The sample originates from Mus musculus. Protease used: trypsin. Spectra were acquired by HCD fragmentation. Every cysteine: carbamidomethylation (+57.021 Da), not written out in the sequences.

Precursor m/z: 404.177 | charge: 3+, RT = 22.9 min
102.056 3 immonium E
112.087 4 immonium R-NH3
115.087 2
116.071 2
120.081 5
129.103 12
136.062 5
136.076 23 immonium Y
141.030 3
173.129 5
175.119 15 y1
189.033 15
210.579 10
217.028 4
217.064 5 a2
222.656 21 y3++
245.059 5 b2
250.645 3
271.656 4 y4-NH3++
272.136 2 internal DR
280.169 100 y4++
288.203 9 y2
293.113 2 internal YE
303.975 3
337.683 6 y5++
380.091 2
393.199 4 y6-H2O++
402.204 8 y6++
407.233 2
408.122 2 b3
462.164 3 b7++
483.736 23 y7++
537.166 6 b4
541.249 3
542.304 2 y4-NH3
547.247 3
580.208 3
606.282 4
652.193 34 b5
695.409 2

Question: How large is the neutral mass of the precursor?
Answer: The neutral mass is 1209.509 Da, from (m/z − 1.00728) × 3.

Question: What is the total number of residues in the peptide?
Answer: Peptide length = 9 residues.

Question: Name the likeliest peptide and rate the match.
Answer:
1. M[+15.9949]D[-18.0106]YEDDRLR 0.90

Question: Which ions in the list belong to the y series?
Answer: y1, y2, y3, y4, y5, y6 and y7.